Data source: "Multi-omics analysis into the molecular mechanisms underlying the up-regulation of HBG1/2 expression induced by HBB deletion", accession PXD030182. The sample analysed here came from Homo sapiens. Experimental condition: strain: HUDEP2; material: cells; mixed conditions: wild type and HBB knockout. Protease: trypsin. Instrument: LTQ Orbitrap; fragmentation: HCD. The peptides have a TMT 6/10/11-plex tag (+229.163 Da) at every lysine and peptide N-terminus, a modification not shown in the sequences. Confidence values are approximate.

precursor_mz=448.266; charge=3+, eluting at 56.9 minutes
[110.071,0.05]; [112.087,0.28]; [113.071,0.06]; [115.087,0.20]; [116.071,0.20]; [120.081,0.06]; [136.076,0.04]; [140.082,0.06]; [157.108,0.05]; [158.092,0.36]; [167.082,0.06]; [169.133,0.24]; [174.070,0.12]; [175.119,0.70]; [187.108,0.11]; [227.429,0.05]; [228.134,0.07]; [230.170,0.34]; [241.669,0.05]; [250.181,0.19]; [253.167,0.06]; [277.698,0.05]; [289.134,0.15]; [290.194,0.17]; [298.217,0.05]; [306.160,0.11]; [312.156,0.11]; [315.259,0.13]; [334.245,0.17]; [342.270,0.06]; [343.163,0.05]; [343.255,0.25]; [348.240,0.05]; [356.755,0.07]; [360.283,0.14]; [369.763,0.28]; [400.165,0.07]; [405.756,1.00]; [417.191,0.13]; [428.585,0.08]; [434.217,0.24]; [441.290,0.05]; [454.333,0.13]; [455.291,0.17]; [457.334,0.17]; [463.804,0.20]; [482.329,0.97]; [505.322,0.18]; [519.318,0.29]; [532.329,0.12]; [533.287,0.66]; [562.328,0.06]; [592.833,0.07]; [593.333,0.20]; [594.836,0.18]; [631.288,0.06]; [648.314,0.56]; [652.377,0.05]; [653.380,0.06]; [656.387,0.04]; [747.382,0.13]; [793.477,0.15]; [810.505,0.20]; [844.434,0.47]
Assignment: LRPVDVQMR
Assignment confidence: almost certain, 99%
Next best: -
Modified residues: only the fixed ones
Elemental formula: C55[13C]4H104N17[15N]O15S
Share of listed intensity explained: 68%
Backbone bonds with an ion: 8 of 8
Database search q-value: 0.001
Taxon: Homo sapiens
Precursor neutral mass: 1341.776 Da
Cleavage: one end was not made by the enzyme
Matched peaks:
mz,ion
175.119,y1
306.160,y2
434.217,y3
533.287,y4
648.314,y5
747.382,y6
844.434,y7
343.255,b1
250.181,b2++
348.240,b4++
810.505,b5
405.756,b5++
455.291,b6++
519.318,b7++
157.108,y1-H2O
158.092,y1-NH3
289.134,y2-NH3
417.191,y3-NH3
631.288,y5-NH3
482.329,b2-NH3
241.669,b2-NH3++
290.194,b3-NH3++
793.477,b5-NH3
315.259,a1
228.134,int VQ
312.156,int PVD
343.163,int DVQ
112.087,immonium R-NH3
230.170,tag ion